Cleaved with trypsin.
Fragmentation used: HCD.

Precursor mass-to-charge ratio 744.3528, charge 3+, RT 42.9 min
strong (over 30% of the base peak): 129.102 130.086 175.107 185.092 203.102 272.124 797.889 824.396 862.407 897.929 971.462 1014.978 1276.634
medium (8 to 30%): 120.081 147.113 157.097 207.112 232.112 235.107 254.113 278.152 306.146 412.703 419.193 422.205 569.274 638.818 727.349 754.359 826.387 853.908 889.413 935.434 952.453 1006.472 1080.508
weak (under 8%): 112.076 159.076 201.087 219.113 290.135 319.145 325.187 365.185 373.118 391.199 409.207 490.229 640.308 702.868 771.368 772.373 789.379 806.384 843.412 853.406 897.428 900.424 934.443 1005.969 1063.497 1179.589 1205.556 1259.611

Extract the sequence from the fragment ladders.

The precursor sits at m/z 744.3528 with charge 3+, so the neutral mass is 2230.037 Da.

From the C-terminus, the y series, with water plus one proton (19.018) as its origin:
y1 147.113: +128.095 = K
y2 278.152: +131.039 = M
y3 365.185: +87.033 = S
y4 422.205: +57.020 = G
y5 569.274: +147.069 = F
y6 640.308: +71.034 = A
y7 727.349: +87.041 = S
y8 824.396: +97.047 = P
y9 952.453: +128.057 = Q
y10 1080.508: +128.055 = Q
y11 1179.589: +99.081 = V
y12 1276.634: +97.045 = P
From: last y ion; to: whole peptide (MH+); difference: 954.41 = an unread stretch

The b series is read from the N-terminus and starts from a proton (1.007):
b2 203.102: +202.095 = a gap that could be A + M, or T + T
b3 290.135: +87.033 = S

Given the precursor mass, the b ion at 290.135 and the y ion at 1276.634 break bonds that are 665.28 apart: an unread stretch

What the steps support is [202.095 Da]S[665.28 Da]PVQQPSAFGSMK; they leave the rest open.

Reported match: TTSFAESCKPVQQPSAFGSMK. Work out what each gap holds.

202.095: TT, 202.095 by calculation
665.28: FAESCK, 665.284 by calculation
Whole peptide: calculated 2230.040 Da, measured 2230.037.

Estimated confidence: near certain
Assigned peaks: 147.113 y1, 278.152 y2, 365.185 y3, 422.205 y4, 569.274 y5, 640.308 y6, 727.349 y7, 824.396 y8, 412.703 y8 2+, 952.453 y9, 1080.508 y10, 1179.589 y11, 1276.634 y12, 638.818 y12 2+, 702.868 y13 2+, 797.889 y15 2+, 862.407 y16 2+, 897.929 y17 2+, 971.462 y18 2+, 1014.978 y19 2+, 203.102 b2, 290.135 b3, 129.102 y1-H2O, 130.086 y1-NH3, 806.384 y8-H2O, 934.443 y9-H2O, 935.434 y9-NH3, 1063.497 y10-NH3, 1259.611 y12-NH3, 789.379 y15-NH3 2+, 853.406 y16-H2O 2+, 889.413 y17-NH3 2+, 1005.969 y19-H2O 2+, 1006.472 y19-NH3 2+, 185.092 b2-H2O, 272.124 b3-H2O, 419.193 b4-H2O, 490.229 b5-H2O, 175.107 a2, 159.076 internal-SA, 201.087 internal-AE, 207.112 internal-SF-CO, 219.113 internal-FA, 232.112 internal-CK, 235.107 internal-SF, 306.146 internal-SFA, 319.145 internal-SCK, 325.187 internal-PVQ, 120.081 imm. F, 853.908 y16-H2O 2+ M+1